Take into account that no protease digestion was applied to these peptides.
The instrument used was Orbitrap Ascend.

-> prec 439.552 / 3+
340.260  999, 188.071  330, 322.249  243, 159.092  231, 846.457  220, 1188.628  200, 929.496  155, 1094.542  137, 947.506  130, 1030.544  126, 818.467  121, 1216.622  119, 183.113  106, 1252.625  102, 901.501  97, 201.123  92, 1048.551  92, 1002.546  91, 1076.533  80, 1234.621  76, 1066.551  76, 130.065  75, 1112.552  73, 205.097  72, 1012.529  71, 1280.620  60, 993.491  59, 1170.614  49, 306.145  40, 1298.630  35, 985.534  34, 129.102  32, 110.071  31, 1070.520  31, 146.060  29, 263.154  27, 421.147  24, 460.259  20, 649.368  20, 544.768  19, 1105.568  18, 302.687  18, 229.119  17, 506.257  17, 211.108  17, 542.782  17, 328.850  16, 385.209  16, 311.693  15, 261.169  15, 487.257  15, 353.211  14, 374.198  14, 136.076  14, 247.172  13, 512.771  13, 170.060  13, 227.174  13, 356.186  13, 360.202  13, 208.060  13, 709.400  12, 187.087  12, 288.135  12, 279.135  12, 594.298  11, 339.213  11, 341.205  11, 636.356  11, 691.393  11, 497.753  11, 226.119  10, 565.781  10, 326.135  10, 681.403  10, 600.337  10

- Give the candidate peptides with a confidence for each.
  EVDKRVHM[Oxidation]TW
Estimated probability: 99%

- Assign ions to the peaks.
  m/z 110.071: immonium H
m/z 159.092: immonium W
m/z 187.087: y1-H2O+
m/z 201.123: a2+
m/z 205.097: y1+
m/z 211.108: b2-H2O+
m/z 229.119: b2+
m/z 288.135: y2-H2O+
m/z 306.145: y2+
m/z 326.135: b3-H2O+
m/z 487.257: y7++
m/z 506.257: b8++
m/z 512.771: y8-CH4SO++
m/z 544.768: y8++
m/z 594.298: y9++
m/z 709.400: b6-H2O+
m/z 846.457: b7-H2O+
m/z 947.506: b8-CH4SO+
m/z 993.491: b8-H2O+
m/z 1048.551: b9-CH4SO+
m/z 1070.520: y8-H2O+
m/z 1094.542: b9-H2O+
m/z 1112.552: b9+

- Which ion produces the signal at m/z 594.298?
  m/z 594.298 is labelled y9++, which refers to the last 9 residues (VDKRVHMTW), charge 2+.

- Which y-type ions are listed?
  y1, y2, y7, y8 and y9.

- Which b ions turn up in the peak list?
  b2, b8 and b9.

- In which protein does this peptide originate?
  26S proteasome non-ATPase regulatory subunit 13 (PSMD13, Q9UNM6), residues 326 to 335.